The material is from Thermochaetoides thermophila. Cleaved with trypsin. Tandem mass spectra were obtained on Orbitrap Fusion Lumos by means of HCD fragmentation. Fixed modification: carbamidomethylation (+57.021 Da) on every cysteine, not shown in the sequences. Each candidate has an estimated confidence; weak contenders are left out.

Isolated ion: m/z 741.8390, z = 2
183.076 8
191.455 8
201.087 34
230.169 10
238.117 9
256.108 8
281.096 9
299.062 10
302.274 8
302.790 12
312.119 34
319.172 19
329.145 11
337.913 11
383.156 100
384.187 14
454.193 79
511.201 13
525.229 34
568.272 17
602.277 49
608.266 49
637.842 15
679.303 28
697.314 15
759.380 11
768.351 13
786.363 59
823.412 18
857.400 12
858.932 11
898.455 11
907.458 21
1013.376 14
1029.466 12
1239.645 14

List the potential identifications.
(pyro)-QAEAAATAPSPSAQEA
Probability correct: 99%

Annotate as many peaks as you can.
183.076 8 b2
191.455 8 ?
201.087 34 y2-H2O
230.169 10 ?
238.117 9 ?
256.108 8 ?
281.096 9 ?
299.062 10 ?
302.274 8 ?
302.790 12 ?
312.119 34 b3
319.172 19 ?
329.145 11 y3-H2O
337.913 11 ?
383.156 100 b4
384.187 14 internal-PSAQ
454.193 79 b5
511.201 13 ?
525.229 34 b6
568.272 17 internal-PSPSAQ
602.277 49 y6
608.266 49 b7-H2O
637.842 15 ?
679.303 28 b8-H2O
697.314 15 b8
759.380 11 ?
768.351 13 y8-H2O
786.363 59 y8
823.412 18 ?
857.400 12 y9
858.932 11 ?
898.455 11 ?
907.458 21 ?
1013.376 14 ?
1029.466 12 ?
1239.645 14 ?

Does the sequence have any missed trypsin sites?
None.

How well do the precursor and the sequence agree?
The calculated m/z equals 741.8390; accordingly, the error equals 0.0 ppm.